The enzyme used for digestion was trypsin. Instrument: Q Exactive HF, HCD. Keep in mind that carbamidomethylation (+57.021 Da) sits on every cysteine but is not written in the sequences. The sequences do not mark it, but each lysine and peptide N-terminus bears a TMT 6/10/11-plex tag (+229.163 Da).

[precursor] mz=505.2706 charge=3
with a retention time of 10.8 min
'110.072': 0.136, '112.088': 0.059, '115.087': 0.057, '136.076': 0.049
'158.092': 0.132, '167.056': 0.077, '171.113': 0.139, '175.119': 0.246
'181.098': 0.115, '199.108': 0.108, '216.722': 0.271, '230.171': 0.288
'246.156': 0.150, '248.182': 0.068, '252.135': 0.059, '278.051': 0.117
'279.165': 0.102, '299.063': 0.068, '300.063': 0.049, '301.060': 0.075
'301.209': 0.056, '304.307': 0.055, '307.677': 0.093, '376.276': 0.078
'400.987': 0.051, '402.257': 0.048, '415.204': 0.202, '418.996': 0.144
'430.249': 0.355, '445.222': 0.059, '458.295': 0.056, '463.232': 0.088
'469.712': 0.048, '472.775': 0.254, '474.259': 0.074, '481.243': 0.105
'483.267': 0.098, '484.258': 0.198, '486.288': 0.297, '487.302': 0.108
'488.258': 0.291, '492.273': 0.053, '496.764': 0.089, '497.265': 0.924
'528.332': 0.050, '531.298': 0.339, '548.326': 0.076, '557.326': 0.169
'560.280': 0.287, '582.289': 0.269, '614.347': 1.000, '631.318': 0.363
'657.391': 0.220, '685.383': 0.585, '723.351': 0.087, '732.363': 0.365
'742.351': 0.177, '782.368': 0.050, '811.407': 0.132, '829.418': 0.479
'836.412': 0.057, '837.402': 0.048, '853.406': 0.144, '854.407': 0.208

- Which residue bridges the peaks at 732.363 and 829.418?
  Spacing 97.055 -> proline (P), residue mass 97.053.

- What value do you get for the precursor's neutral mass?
  Computed: 1512.790 Da. Method: (m/z − 1.00728) × 3.

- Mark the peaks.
  112.088: imm. R-NH3
158.092: y1-NH3
171.113: int PT-CO
175.119: y1
181.098: int PT-H2O
199.108: int PT
230.171: whole tag
246.156: y2
252.135: y4++
458.295: a3
486.288: b3
557.326: b4
560.280: y5
614.347: b5
631.318: y6
657.391: a6
685.383: b6
732.363: y7
811.407: y8-H2O
829.418: y8

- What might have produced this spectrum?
  GQAAGAPTAGQEAR, 99%

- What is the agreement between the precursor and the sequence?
  Error in ppm: +3.4 (calculated m/z 505.2689).

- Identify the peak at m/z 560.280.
  The peak at m/z 560.280 is the ion y5, which here means the last 5 residues (GQEAR), charge 1+.